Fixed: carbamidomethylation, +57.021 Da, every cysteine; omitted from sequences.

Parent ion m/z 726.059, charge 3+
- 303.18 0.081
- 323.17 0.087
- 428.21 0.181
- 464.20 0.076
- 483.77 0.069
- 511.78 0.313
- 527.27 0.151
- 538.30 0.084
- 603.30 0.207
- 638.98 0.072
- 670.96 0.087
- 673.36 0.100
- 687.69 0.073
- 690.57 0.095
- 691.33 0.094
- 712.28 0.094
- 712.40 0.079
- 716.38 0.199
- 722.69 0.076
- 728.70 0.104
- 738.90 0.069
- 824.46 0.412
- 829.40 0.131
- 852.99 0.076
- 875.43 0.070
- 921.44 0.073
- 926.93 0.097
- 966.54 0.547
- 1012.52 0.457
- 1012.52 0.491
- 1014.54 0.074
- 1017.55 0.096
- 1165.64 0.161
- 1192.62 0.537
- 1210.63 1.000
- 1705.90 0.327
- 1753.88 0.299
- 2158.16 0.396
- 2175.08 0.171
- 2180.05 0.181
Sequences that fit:
* AAPPKPYGAIPTPAQINWQR, strong
Modifications: none
Elemental formula: C101H154N28O26
Monoisotopic mass: 2175.1589 Da
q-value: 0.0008
From protein: alpha-L-fucosidase (Amuc_0392, B2UNB9)
Location: 40-59
Peptide ends: one end was not made by the enzyme
Residues whose order the peaks leave open: P3-I10, P11-T12, P13-Q15, N17-W18, Q19-R20
Explained peaks: 303.18 [y2], 483.77 [b10 2+], 603.30 [y4], 716.38 [y5], 966.54 [b10], 1012.52 [y8], 1017.55 [y18 2+], 1192.62 [y10-H2O], 1210.63 [y10]

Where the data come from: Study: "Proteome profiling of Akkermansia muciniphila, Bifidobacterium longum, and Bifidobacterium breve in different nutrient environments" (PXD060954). Sample source (organism): Akkermansia muciniphila ATCC BAA-835. Sample conditions: strain: ATCC BAA-835; treatment: monoculture; medium: BHI base medium; material: cell pellet; time: 24 h. Protease for the digest: trypsin. The spectra were recorded on timsTOF Pro.